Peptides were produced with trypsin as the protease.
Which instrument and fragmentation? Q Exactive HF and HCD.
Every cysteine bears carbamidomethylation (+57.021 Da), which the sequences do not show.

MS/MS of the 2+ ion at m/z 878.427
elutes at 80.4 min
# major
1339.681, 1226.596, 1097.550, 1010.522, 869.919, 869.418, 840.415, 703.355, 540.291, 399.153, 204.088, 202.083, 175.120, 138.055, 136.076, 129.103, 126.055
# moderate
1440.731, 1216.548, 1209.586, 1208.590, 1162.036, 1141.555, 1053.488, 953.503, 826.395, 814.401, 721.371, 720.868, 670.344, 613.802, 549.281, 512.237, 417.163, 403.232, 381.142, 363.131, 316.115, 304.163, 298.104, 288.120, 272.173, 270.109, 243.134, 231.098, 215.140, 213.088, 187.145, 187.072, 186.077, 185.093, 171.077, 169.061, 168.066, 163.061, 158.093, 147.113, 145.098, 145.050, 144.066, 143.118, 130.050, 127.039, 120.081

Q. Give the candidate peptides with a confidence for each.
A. EGETIESGLHYHVER (very high)

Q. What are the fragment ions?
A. imm(Y) (136.076); y1-NH3 (158.093); b2-H2O (169.061); y1 (175.120); b2 (187.072); internal-TI-CO (187.145); internal-ET-H2O (213.088); internal-TI (215.140); internal-ET (231.098); internal-IE (243.134); a3 (288.120); b3-H2O (298.104); y2 (304.163); b3 (316.115); b4-H2O (399.153); y3 (403.232); b4 (417.163); b5-H2O (512.237); y4 (540.291); y9 2+ (549.281); y10 2+ (613.802); y11 2+ (670.344); y5 (703.355); y12 2+ (720.868); y12 2+ isotope (721.371); y6 (840.415); precursor-H2O 2+ (869.418); precursor-H2O 2+ isotope (869.919); y7 (953.503); y8 (1010.522); b10 (1053.488); y9 (1097.550); y10-H2O (1208.590); y10-H2O isotope (1209.586); b11 (1216.548); y10 (1226.596); y11 (1339.681); y12 (1440.731)

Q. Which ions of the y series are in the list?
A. y1, y2, y3, y4, y5, y6, y7, y8, y9, y10, y11 and y12.

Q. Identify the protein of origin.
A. Hemolin (A0A8R2M820), residues 8733 to 8747; the same sequence is also encoded elsewhere (other genes: 1).

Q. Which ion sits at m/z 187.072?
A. That's b2 at m/z 187.072, in other words the first 2 residues (EG), charge 1+.

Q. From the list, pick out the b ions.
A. b2, b3, b4, b10 and b11.